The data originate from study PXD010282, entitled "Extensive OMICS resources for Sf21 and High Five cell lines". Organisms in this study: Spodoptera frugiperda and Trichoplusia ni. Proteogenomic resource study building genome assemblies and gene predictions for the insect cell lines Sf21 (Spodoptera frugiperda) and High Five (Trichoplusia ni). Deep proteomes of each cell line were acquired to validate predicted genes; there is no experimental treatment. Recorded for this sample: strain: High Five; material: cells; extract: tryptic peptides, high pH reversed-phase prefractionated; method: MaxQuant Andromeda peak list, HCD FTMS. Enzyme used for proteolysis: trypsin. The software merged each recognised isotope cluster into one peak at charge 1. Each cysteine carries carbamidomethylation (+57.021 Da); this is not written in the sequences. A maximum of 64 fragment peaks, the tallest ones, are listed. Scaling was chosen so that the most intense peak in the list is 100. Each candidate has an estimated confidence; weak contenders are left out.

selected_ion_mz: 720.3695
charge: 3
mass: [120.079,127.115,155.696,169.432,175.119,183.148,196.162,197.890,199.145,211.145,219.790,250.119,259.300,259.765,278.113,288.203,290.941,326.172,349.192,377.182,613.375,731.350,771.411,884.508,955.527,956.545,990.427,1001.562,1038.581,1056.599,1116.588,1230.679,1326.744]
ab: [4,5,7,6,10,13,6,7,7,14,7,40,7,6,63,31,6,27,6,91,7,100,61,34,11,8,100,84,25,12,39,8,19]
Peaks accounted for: 175.12 [y1], 288.20 [y2], 731.35 [y6], 990.43 [y9], 771.41 [b7], 884.51 [b8], 955.53 [b9], 1056.60 [b10], 349.19 [b6-NH3++], 1038.58 [b10-H2O], 183.15 [internal-PL-CO], 211.15 [internal-PL], 120.08 [imm F]
Possible peptides:
1) RFPLAEGLATLGSDPACDIR (90%)
Mods: only the fixed ones
Molecular formula: C93H151N27O30S
Calculated mass: 2158.0841 Da
Precursor mass error: +1.2 ppm
Backbone bonds with an ion: 8 of 19
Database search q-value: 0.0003
Source protein: Serine/arginine repetitive matrix protein 2-like (LOC113508830, A0A7E5X5N9)
Location: 18-37
Measured neutral mass: 2158.087 Da